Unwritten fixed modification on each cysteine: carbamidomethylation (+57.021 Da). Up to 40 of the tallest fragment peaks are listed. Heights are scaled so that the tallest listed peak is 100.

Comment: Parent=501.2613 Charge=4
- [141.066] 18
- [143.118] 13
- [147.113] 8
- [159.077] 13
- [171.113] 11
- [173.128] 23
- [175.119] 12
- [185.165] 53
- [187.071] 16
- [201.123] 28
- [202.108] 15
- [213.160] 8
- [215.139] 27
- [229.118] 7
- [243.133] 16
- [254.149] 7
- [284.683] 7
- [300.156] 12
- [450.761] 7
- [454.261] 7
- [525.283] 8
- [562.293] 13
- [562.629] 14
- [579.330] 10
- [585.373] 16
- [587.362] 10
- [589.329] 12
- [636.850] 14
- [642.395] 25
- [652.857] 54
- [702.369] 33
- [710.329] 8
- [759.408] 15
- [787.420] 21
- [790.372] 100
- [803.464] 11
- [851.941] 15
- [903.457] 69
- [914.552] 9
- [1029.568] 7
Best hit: ADIEGIMDKDGSKGPTLVR
Chance of being right: 0.99
Mods: none | Molecular formula: C84H144N24O30S | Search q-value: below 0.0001 | Species: Ectocarpus siliculosus | Order not fixed by the main ion series: A1-D2, G5-I6, G11-K13, P15-V18
Annotation: a2 159.08, y1 175.12, b2 187.07, b3 300.16, y15+++ 525.28, y11++ 579.33, y5 585.37, y12++ 636.85, y6 642.40, y13++ 702.37, y15++ 787.42, y16++ 851.94, y9 914.55, y10 1029.57

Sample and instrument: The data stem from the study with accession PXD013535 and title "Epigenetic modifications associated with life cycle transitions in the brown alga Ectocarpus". Sample organism: Ectocarpus siliculosus. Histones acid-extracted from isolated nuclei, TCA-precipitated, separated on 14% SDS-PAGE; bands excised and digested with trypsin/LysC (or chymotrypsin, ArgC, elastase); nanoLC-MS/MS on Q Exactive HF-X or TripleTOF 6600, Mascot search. Sample conditions: strain: Ec32; material: histones from isolated nuclei; extract: acid-extracted histones, SDS-PAGE gel band, protease digest. Proteins were proteolysed with trypsin. Spectra from Q Exactive HF-X, fragmentation method HCD.